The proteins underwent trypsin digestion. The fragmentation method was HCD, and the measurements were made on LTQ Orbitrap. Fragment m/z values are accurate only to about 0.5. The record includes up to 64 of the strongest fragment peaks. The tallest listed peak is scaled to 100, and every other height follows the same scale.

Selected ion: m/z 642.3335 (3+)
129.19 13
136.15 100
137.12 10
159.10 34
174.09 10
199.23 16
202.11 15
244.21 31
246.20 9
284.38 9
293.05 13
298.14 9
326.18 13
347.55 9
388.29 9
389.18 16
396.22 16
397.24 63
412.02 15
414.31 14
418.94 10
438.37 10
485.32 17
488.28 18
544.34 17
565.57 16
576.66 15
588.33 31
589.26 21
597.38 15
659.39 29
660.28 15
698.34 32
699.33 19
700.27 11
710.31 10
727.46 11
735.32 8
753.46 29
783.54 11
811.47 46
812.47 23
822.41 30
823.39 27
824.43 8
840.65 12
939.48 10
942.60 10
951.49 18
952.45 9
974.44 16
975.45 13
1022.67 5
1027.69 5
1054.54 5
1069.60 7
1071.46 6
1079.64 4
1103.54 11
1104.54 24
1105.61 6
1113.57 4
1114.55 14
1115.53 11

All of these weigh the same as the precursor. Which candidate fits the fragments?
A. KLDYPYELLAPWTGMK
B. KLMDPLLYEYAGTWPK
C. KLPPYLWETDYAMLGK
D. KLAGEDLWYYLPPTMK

(B)
b and y ions matched in the spectrum: 2 for A, 13 for B, 2 for C and 2 for D.

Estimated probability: 99%
Fragment assignments: 244.21 [y2 +PK], 588.33 [y5 +GTW], 659.39 [y6 +A], 822.41 [y7 +Y], 951.49 [y8 +E], 1114.55 [y9 +Y], 488.28 [b4], 811.47 [b7 +PLL], 974.44 [b8 +Y], 1103.54 [b9 +E], 698.34 [b6 or b12(2+)], 136.15 [Imm-Y], 159.10 [Imm-W], 660.28 [y6 13C], 812.47 [b7 13C], 952.45 [y8 13C], 975.45 [b8 13C], 1115.53 [y9 13C]